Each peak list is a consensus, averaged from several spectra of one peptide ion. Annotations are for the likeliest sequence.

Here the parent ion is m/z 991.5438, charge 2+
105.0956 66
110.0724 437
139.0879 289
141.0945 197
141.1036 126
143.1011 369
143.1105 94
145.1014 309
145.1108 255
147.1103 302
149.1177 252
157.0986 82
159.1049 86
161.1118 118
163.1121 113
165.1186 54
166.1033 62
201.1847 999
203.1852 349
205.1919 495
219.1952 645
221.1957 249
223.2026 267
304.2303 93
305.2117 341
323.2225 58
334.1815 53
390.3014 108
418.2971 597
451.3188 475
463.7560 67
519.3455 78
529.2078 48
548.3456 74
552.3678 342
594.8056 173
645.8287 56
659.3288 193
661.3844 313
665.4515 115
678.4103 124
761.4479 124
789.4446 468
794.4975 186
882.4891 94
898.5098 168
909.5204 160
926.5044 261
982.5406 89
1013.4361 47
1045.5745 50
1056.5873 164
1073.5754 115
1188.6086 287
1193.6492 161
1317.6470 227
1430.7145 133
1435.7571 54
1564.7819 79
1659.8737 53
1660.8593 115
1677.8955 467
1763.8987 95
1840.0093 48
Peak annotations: 418.2971 [b1] | 451.3188 [y1] | 789.4446 [b4] | 110.0724 [immonium H] | 552.3678 [y2] | 305.2117 [cleaved tag] | 661.3844 [b3] | 1188.6086 [b7] | 926.5044 [b5] | 1317.6470 [b8] | 659.3288 [b8++] | 794.4975 [y4] | 594.8056 [b7++] | 898.5098 [a5] | 1056.5873 [y6] | 1193.6492 [y7] | 909.5204 [y5] | 1430.7145 [b9] | 761.4479 [a4] | 1073.5754 [b6] | 665.4515 [y3] | 390.3014 [a1] | 982.5406 [precursor-H2O++] | 1564.7819 [y10] | 519.3455 [a2] | 463.7560 [b5++] | 1435.7571 [y9] | 1045.5745 [a6] | 529.2078 [internal HFDE]
Candidates:
#1 [iTRAQ8plex]-LENQHFDEITK[iTRAQ8plex]	firm, 99%
Mods: an iTRAQ 8-plex tag on the N-terminus and an iTRAQ 8-plex tag on K11
Calculated monoisotopic mass: 1981.0730 Da
Share of listed intensity explained: 46%
Cleavages seen: 10 of 10
Source protein: Cytochrome bo(3) ubiquinol oxidase subunit 1 (cyoB, P0ABI8)
Location: 646-656

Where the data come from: The origin of the sample is Escherichia coli. The method of fragmentation was HCD.